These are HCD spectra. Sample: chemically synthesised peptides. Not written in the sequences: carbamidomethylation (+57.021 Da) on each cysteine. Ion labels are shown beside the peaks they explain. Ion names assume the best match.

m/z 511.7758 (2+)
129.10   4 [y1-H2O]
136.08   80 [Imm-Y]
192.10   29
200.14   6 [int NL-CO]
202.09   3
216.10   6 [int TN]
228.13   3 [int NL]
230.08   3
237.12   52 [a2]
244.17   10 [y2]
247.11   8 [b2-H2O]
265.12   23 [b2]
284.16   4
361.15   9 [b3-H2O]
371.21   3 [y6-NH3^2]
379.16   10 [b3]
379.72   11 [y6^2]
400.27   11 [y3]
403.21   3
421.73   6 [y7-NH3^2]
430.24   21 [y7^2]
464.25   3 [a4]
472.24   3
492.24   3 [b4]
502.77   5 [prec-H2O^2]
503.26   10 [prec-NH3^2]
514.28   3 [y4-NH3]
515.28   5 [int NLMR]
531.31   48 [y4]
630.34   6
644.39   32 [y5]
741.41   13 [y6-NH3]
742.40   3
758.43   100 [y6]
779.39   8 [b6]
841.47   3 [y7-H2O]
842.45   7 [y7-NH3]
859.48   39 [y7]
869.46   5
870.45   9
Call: YTNLMRPK (prob. 99%)
Elemental formula: C45H75N13O12S | Monoisotopic mass: 1021.5379 Da | Precursor mass error: -0.8 ppm | Bonds covered: 6 of 7 | Neutral mass: 1021.537 Da